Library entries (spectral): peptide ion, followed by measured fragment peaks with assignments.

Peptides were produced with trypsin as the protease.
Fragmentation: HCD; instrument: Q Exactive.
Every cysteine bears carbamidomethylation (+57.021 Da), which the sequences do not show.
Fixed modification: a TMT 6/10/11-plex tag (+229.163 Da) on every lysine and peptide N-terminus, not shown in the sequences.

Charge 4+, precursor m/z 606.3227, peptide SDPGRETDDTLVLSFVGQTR
- [120.082, 416] "imm(F)"
- [136.077, 114]
- [175.121, 173] "y1"
- [207.115, 137]
- [230.173, 333] "intact tag"
- [329.242, 136]
- [376.280, 376]
- [404.746, 211]
- [430.245, 97]
- [432.233, 509] "b2"
- [442.327, 98]
- [447.318, 328]
- [453.273, 604]
- [461.252, 291] "y4"
- [477.330, 164]
- [544.270, 105] "b8²⁺"
- [557.355, 129]
- [560.320, 268] "y5"
- [560.402, 114]
- [601.346, 229]
- [601.785, 393] "b9²⁺"
- [624.397, 120]
- [643.304, 152] "b10-H2O²⁺"
- [652.308, 461] "b10²⁺"
- [694.854, 167]
- [700.413, 219]
- [707.388, 113] "y6"
- [708.850, 299] "b11²⁺"
- [711.431, 204]
- [717.439, 117]
- [718.473, 127]
- [744.384, 105]
- [758.385, 143] "b12²⁺"
- [771.331, 90]
- [794.423, 310] "y7"
- [800.443, 999]
- [808.485, 290]
- [905.535, 100]
- [907.509, 143] "y8"
- [913.524, 132]
Match probability: 0.99

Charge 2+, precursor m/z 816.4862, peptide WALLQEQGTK
- [110.073, 82]
- [120.082, 94]
- [136.077, 112]
- [173.152, 99]
- [175.121, 131]
- [176.161, 88]
- [183.151, 75]
- [186.155, 50]
- [188.162, 92]
- [230.173, 999] "intact tag"
- [376.280, 265] "y1"
- [388.258, 87] "a1"
- [393.237, 62]
- [416.253, 198] "b1"
- [418.213, 108]
- [459.296, 65] "a2"
- [477.328, 79] "y2"
- [487.292, 390] "b2"
- [505.322, 90]
- [534.352, 142] "y3"
- [600.377, 260] "b3"
- [602.377, 158]
- [622.311, 134]
- [662.410, 77] "y4"
- [713.459, 124] "b4"
- [751.352, 141]
- [767.397, 83]
- [791.449, 75] "y5"
- [841.521, 58] "b5"
- [864.433, 107]
- [902.489, 52] "y6-NH3"
- [919.510, 101] "y6"
- [1009.523, 76]
- [1032.593, 102] "y7"
- [1145.683, 107] "y8"
- [1216.719, 75] "y9"
- [1238.592, 53]
- [1457.694, 51]
- [1472.688, 52]
- [1473.695, 86]
Match probability: 0.99

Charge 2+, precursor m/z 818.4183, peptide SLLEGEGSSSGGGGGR
- [112.088, 135] "imm(R-NH3)"
- [115.088, 104]
- [158.094, 279] "y1-NH3"
- [173.151, 101]
- [175.121, 256] "y1"
- [176.161, 82]
- [186.155, 82]
- [215.116, 106] "y2-NH3"
- [230.173, 924] "intact tag"
- [272.138, 124] "y3-NH3"
- [289.210, 270] "a1"
- [317.205, 999] "b1"
- [329.160, 108] "y4-NH3"
- [402.295, 370] "a2"
- [430.291, 891] "b2"
- [443.204, 113] "y6-NH3"
- [460.230, 166] "y6"
- [515.381, 119] "a3"
- [543.376, 531] "b3"
- [547.264, 105] "y7"
- [644.426, 112] "a4"
- [672.420, 538] "b4"
- [729.441, 177] "b5"
- [778.351, 460] "y10"
- [809.413, 471] "p-H2O²⁺"
- [830.490, 85] "a6"
- [858.484, 261] "b6"
- [907.396, 105] "y11"
- [915.508, 143] "b7"
- [964.417, 748] "y12"
- [1075.445, 85] "y13-H2O"
- [1093.460, 450] "y13"
- [1206.547, 309] "y14"
- [1319.631, 188] "y15"
- [1406.667, 222]
- [1461.689, 130]
- [1463.683, 93]
- [1477.703, 223]
- [1478.705, 460]
- [1480.713, 408]
Match probability: 0.99

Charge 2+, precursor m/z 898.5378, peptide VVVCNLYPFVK
- [120.082, 106] "imm(F)"
- [136.077, 256] "imm(Y)"
- [158.094, 87]
- [175.121, 148]
- [176.161, 80]
- [201.126, 77]
- [213.088, 90]
- [227.105, 100]
- [230.162, 100]
- [230.173, 999] "intact tag"
- [246.264, 89]
- [301.247, 256] "a1"
- [329.242, 542] "b1"
- [359.217, 116]
- [376.280, 612] "y1"
- [428.312, 311] "b2"
- [527.380, 93] "b3"
- [604.338, 79]
- [627.803, 84]
- [687.412, 81] "b4"
- [691.946, 74]
- [717.375, 76]
- [719.475, 504] "y4"
- [744.338, 77]
- [757.450, 80]
- [774.408, 80]
- [789.043, 85]
- [801.454, 261] "b5"
- [811.426, 74]
- [827.861, 78]
- [860.505, 84]
- [882.540, 144] "y5"
- [886.549, 117] "a6"
- [889.106, 78]
- [914.539, 323] "b6"
- [940.654, 83]
- [965.950, 77]
- [1270.664, 85]
- [1366.366, 79]
- [1613.072, 93]
Match probability: 0.99